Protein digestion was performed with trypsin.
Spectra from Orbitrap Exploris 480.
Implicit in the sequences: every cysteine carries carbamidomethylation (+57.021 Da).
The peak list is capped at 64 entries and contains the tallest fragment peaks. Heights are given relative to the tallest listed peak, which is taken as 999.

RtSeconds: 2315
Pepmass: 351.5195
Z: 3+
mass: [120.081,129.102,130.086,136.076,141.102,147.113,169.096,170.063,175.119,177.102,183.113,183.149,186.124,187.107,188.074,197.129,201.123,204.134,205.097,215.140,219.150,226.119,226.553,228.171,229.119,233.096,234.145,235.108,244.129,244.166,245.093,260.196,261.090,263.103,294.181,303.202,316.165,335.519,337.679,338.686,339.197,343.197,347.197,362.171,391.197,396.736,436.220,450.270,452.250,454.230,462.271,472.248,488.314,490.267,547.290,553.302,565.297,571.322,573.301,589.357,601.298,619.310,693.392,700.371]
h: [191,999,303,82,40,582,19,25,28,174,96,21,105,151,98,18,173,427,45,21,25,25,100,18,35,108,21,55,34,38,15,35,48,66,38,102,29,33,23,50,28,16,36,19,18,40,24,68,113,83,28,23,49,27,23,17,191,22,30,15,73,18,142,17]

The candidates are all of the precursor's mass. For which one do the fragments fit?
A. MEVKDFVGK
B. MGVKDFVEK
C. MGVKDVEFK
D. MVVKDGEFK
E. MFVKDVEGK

Choice A (MEVKDFVGK). b and y ions matched: 9 for A, 1 for B, 2 for C, 3 for D and 2 for E.

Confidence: confident
Marked peaks:
120.081,F immonium
129.102,y1-H2O+
130.086,y1-NH3+
147.113,y1+
186.124,y2-H2O+
187.107,y2-NH3+
201.123,int(EV-CO)
204.134,y2+
228.171,int(VK)
229.119,int(EV)
233.096,a2+
235.108,int(DF-CO)
244.129,int(KD)
261.090,b2+
263.103,int(DF)
303.202,y3+
338.686,y6-NH3++
343.197,int(VKD)
347.197,y6++
362.171,int(DFV)
391.197,int(KDF)
396.736,y7++
450.270,y4+
452.250,y8-H2O++
490.267,int(VKDF)
547.290,y5-H2O+
565.297,y5+
693.392,y6+